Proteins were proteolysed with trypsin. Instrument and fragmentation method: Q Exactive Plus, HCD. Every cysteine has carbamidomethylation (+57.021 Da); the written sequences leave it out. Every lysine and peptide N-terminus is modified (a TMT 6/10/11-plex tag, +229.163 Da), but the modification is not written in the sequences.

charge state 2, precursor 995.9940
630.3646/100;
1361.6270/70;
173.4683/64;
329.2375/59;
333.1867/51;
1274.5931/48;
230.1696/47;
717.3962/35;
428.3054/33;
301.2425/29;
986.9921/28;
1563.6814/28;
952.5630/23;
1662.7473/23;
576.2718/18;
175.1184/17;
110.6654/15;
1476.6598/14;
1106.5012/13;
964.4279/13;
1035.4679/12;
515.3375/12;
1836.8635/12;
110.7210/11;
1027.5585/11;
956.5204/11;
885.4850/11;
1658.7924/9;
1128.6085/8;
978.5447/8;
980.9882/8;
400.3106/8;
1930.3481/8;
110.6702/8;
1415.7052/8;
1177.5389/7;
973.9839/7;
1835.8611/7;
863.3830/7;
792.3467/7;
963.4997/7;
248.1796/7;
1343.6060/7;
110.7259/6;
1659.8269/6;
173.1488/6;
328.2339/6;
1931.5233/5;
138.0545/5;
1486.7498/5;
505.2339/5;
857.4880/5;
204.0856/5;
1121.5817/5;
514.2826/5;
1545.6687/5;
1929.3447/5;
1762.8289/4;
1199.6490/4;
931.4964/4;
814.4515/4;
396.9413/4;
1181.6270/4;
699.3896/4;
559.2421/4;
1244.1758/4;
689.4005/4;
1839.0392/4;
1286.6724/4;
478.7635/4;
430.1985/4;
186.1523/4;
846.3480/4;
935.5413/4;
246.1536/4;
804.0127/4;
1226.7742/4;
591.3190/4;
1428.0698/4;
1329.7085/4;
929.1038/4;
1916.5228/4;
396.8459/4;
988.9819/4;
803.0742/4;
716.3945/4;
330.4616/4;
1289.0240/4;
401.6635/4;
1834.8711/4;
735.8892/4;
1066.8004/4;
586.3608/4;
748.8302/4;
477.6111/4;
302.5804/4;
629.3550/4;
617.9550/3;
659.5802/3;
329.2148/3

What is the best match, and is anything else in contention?
#1 VVSDSPAAATASEAGDSAR, probability 0.99

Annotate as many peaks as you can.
{"175.1184": "y1", "230.1696": "cleaved tag", "246.1536": "y2", "301.2425": "a1", "329.2375": "b1", "333.1867": "y3", "400.3106": "a2", "428.3054": "b2", "430.1985": "y4-H2O", "505.2339": "y5", "515.3375": "b3", "559.2421": "y6-NH3", "576.2718": "y6", "630.3646": "b4", "689.4005": "a5", "699.3896": "b5-H2O", "717.3962": "b5", "792.3467": "y8", "814.4515": "b6", "846.3480": "y9-NH3", "857.4880": "a7", "863.3830": "y9", "885.4850": "b7", "956.5204": "b8", "964.4279": "y10", "986.9921": "precursor-H2O++", "1027.5585": "b9", "1035.4679": "y11", "1106.5012": "y12", "1128.6085": "b10", "1177.5389": "y13", "1181.6270": "b11-H2O", "1199.6490": "b11", "1274.5931": "y14", "1286.6724": "b12", "1343.6060": "y15-H2O", "1361.6270": "y15", "1415.7052": "b13", "1476.6598": "y16", "1486.7498": "b14", "1545.6687": "y17-H2O", "1563.6814": "y17", "1658.7924": "b16", "1662.7473": "y18"}

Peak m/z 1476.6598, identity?
The peak at m/z 1476.6598 is the ion y16, which here means the last 16 residues (DSPAAATASEAGDSAR), charge 1+.

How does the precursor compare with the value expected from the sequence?
Against the calculated m/z of 995.9976, the error is -3.6 ppm.